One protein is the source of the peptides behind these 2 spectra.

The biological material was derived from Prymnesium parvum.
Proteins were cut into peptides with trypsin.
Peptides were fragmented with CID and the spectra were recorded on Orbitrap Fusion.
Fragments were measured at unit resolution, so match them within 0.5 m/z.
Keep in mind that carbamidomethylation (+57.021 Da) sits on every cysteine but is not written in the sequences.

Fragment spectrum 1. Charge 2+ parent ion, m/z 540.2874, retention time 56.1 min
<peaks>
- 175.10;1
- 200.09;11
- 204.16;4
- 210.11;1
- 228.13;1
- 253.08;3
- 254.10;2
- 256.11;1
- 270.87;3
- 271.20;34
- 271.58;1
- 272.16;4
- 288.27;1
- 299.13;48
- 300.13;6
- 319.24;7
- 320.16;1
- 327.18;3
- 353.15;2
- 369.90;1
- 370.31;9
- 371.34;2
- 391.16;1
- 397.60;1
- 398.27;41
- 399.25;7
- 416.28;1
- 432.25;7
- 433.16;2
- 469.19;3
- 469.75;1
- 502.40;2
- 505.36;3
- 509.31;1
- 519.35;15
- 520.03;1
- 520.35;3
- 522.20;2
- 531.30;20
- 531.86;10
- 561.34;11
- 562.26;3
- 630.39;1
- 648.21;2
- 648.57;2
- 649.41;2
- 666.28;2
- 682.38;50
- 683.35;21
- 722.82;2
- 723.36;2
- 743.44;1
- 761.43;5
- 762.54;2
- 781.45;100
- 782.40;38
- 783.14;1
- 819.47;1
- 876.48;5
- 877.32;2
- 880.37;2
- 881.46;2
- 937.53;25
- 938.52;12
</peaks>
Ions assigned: 781.45 (y7) | 682.38 (y6) | 299.13 (b4) | 398.27 (b5) | 782.40 (y7 M+1) | 271.20 (a4) | 937.53 (y9) | 683.35 (y6 M+1) | 531.30 (p-18^2) | 519.35 (y5) | 938.52 (y9 M+1) | 561.34 (b6) | 200.09 (b3) | 370.31 (a5) | 399.25 (b5 M+1) | 432.25 (y4) | 319.24 (y3) | 876.48 (b9) | 761.43 (b8) | 204.16 (y2) | 469.19 (y9^2) | 562.26 (b6 M+1) | 502.40 (y5-17) | 762.54 (b8 M+1) | 877.32 (b9 M+1) | 433.16 (y4 M+1)
Interpretation: AAGVVYSLDGK [confident, 99%]

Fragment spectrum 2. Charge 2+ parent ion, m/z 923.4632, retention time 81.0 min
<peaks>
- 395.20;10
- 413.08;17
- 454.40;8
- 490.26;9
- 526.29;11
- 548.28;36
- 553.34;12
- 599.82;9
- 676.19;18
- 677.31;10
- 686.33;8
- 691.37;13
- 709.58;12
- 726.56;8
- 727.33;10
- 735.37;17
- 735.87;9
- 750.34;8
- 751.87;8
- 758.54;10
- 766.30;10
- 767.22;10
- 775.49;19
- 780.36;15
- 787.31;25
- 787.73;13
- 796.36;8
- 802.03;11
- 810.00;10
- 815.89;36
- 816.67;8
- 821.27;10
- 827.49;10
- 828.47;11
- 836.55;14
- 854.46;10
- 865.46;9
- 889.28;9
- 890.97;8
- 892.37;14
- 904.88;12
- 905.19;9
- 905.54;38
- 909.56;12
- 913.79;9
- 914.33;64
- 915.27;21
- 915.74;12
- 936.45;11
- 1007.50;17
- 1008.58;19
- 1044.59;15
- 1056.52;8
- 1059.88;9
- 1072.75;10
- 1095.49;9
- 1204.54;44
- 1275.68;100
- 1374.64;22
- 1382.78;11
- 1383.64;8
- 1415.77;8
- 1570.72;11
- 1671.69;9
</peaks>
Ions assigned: 1275.68 (y11) | 914.33 (p-18^2) | 1204.54 (y10) | 787.31 (y7) | 1374.64 (y12) | 413.08 (y3) | 1044.59 (y9) | 836.55 (b16^2 or y15-18^2) | 553.34 (b6-18) | 526.29 (y4) | 1570.72 (b15) | 395.20 (y3-18) | 1671.69 (b16) | 454.40 (b5-18) | 1415.77 (b14-18)
Interpretation: GVLTTVACEQGGFLHTR [confident, 99%]

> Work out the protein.
Glucose-methanol-choline oxidoreductase N-terminal domain-containing protein (AB1Y20_016474, A0AB34IGA6).

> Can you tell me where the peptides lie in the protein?
AAGVVYSLDGK (278-288), GVLTTVACEQGGFLHTR (386-402).

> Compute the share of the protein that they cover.
5% of the protein: 28 of 621 residues.